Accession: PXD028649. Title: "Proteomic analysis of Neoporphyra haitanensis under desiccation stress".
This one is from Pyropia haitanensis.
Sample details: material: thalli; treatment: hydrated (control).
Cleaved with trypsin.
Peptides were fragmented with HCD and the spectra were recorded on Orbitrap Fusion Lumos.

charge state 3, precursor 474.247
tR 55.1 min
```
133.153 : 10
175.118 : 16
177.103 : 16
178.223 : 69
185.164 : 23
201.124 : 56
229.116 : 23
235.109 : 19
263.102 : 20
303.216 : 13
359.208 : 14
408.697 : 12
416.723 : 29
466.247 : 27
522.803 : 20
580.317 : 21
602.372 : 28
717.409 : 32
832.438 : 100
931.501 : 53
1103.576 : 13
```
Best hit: GGFDLVDDWLKR [99%]
Theoretical neutral mass: 1419.7147 Da; Bonds covered: 8 of 11; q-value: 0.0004
Ions assigned: 175.118 = y1, 235.109 = int. FD-CO, 263.102 = int. FD, 303.216 = y2, 359.208 = y5++, 416.723 = y6++, 466.247 = y7++, 522.803 = y8++, 580.317 = y9++, 602.372 = y4, 717.409 = y5, 832.438 = y6, 931.501 = y7